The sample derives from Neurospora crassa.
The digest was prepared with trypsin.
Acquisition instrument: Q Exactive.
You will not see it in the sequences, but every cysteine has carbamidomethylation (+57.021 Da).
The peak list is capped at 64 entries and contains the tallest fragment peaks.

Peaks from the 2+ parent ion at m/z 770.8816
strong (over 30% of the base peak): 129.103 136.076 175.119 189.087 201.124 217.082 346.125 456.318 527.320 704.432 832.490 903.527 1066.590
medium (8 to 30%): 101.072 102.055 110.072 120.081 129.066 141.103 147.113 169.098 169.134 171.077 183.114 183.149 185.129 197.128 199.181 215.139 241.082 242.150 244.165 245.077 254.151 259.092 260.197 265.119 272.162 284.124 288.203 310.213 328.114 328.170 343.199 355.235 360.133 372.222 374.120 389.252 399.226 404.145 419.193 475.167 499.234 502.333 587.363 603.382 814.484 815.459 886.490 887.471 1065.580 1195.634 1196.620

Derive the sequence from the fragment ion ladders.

The precursor sits at m/z 770.8816 with charge 2+, so the neutral mass is 1539.749 Da.

y series from the C-terminal end, starting value H2O + H+ (19.018):
y1 175.119: +156.101 = R
y2 288.203: +113.084 = L/I
y3 389.252: +101.049 = T
y4 502.333: +113.081 = L/I
y5 603.382: +101.049 = T
y6 704.432: +101.050 = T
y7 832.490: +128.058 = Q
y8 903.527: +71.037 = A
y9 1066.590: +163.063 = Y
y10 1195.634: +129.044 = E
Subtract the last y ion from the whole peptide (MH+): 345.12 = a stretch of undetermined residues

The b ladder begins at 1.007 (a proton) and is read from the N-terminus:
b2 217.082: +216.075 = a gap that could be D + T, or E + S
b3 346.125: +129.043 = E
b4 475.167: +129.042 = E

Result: [gap 216.075]EEYAQTTLTLR, incomplete where a mass is shown. L is written for L/I.

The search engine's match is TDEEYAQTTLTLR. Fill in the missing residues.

Gap 216.075 -> TD (216.075)
Its calculated mass is 1539.742 Da, and the precursor gives 1539.749.

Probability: 0.99
Annotation: 101.072 is Imm-Q | 102.055 is Imm-E | 136.076 is Imm-Y | 175.119 is y1 | 189.087 is a2 | 197.128 is int(TL-18) | 215.139 is int(TL) | 217.082 is b2 | 241.082 is int(EE-18) | 245.077 is int(DE) | 259.092 is int(EE) | 288.203 is y2 | 328.114 is b3-18 | 346.125 is b3 | 372.222 is y3-17 | 374.120 is int(DEE) | 389.252 is y3 | 475.167 is b4 | 502.333 is y4 | 603.382 is y5 | 704.432 is y6 | 814.484 is y7-18 | 815.459 is y7-17 | 832.490 is y7 | 903.527 is y8 | 1066.590 is y9 | 1195.634 is y10